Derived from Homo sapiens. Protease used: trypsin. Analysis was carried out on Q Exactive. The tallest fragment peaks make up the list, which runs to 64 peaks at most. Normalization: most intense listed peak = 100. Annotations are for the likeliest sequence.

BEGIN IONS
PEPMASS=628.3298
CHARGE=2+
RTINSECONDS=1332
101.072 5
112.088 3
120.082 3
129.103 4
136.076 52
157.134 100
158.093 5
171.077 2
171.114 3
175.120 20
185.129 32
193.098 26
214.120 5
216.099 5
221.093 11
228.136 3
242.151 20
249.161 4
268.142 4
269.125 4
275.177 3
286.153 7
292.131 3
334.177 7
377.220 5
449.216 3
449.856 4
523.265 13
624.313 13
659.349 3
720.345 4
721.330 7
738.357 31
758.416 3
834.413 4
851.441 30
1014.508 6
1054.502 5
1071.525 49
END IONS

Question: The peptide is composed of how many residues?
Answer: 11 amino acid residues.

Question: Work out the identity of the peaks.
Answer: y1 +R 175.120 | y4 +GYQ 523.265 | y5 +T 624.313 | y6 +N 738.357 | y7 +L 851.441 | y8 +Y 1014.508 | y9 +G 1071.525 | b2 +AI 185.129 | b3 +G 242.151 | y1-17 158.093 | y2-17 286.153 | y3-17 449.216 | y6-18 720.345 | y6-17 721.330 | y7-17 834.413 | y9-17 1054.502 | a2 157.134 | int IG 171.114 | int GY-28 193.098 | int NT 216.099 | int GY 221.093 | int LN 228.136 | int YQ 292.131 | int IGY 334.177 | imm Q 101.072 | imm R-17 112.088 | imm Y 136.076

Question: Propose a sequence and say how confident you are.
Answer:
1. AIGYLNTGYQR (0.99)

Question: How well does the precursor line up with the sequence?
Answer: The calculated m/z equals 628.3251; accordingly, the error equals +7.4 ppm.